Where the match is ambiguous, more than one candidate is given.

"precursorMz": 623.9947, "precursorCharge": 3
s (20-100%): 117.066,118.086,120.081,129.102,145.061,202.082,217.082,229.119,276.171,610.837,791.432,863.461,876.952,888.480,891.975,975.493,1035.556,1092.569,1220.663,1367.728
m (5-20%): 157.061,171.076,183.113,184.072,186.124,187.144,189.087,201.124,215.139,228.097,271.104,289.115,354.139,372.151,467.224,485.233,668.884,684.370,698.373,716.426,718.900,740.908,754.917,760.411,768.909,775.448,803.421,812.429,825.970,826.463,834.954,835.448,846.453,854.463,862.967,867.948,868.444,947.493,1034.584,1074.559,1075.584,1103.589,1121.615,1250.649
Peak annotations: 1092.569 (y10+), 145.061 (b2+), 863.461 (y16++), 118.086 (y1+), 117.066 (a2+), 229.119 (y2-H2O+), 888.480 (y8+), 202.082 (b3+), 120.081 (imm. F), 1220.663 (y11+), 891.975 (y17++), 217.082 (int. SE), 876.952 (b17++), 791.432 (y14++), 276.171 (int. FK), 1035.556 (y9+), 610.837 (y11++), 1367.728 (y12+), 812.429 (b16++), 768.909 (b15++), 740.908 (y13++), 183.113 (int. LS-H2O), 803.421 (b16-H2O++), 189.087 (int. ST), 835.448 (y15++ isotope), 684.370 (y12++), 868.444 (b17-NH3++), 372.151 (b5-H2O+), 215.139 (int. TL), 854.463 (y16-H2O++), 271.104 (b4-H2O+), 834.954 (y15++), 485.233 (b6-H2O+), 201.124 (int. LS), 187.144 (int. TL-CO), 716.426 (y6+), 186.124 (int. KG), 171.076 (int. ST-H2O), 867.948 (b17-H2O++), 289.115 (b4+), 184.072 (b3-H2O+), 1074.559 (y10-H2O+)
Proposed peptide: SGGSTLFKGFGDRLLSEV
Estimated probability: 0.99
Alternatives: nothing close
Modifications: none
Molecular formula: C83H132N22O27
Monoisotopic mass: 1868.9632 Da
Matched intensity: 75%
Bonds covered: 14 of 17
Residues the ladder does not order: G11-D12, R13-L15

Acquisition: The study covers Escherichia coli and Homo sapiens. No protease digestion was performed before the peptides were measured. These are HCD spectra acquired on Orbitrap Exploris 480.